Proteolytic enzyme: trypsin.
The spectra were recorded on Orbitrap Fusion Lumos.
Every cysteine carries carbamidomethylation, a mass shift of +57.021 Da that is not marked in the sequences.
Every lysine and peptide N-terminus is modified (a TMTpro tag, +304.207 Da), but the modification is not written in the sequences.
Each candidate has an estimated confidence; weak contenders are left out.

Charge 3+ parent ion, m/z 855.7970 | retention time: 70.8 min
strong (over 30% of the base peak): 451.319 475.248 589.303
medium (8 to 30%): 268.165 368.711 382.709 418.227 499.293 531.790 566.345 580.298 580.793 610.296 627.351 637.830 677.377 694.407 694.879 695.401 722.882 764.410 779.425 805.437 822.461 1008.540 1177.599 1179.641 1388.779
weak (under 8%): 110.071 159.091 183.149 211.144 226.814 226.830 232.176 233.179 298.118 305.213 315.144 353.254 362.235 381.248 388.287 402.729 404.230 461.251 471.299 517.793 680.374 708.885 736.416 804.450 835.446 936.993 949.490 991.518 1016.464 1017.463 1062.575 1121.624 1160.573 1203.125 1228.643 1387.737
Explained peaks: y1 (451.319), y2 (566.345), y3 (694.407), y4 (822.461), y5 (1008.540), y6 (1121.624), y9 (1388.779), b1 (362.235), b2 (499.293), b3 (627.351), b4 (764.410), b4 2+ (382.709), b5 (835.446), b5 2+ (418.227), b6 (949.490), b6 2+ (475.248), b7 (1062.575), b7 2+ (531.790), b8 (1177.599), b8 2+ (589.303), b9 2+ (637.830), b10 (1387.737), b11 2+ (722.882), b12 2+ (779.425), y3-NH3 (677.377), y4-H2O (804.450), y4-NH3 (805.437), y4-H2O 2+ (402.729), y5-NH3 (991.518), b8-NH3 (1160.573), b8-H2O 2+ (580.298), b8-NH3 2+ (580.793), a2 (471.299), a4 (736.416), PL-CO internal (183.149), PL internal (211.144), PLG internal (268.165), WQ internal (315.144), PLGL internal (381.248), immonium H (110.071), immonium W (159.091), whole tag (305.213)
Sequence: GHQHANLDPLGLWQQDK, 99%
Monoisotopic mass: 2564.3745 Da; Mass error: -2.1 ppm; Bond coverage: 16 of 16; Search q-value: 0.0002; Measured neutral mass: 2564.369 Da; Stretches of unproven order: none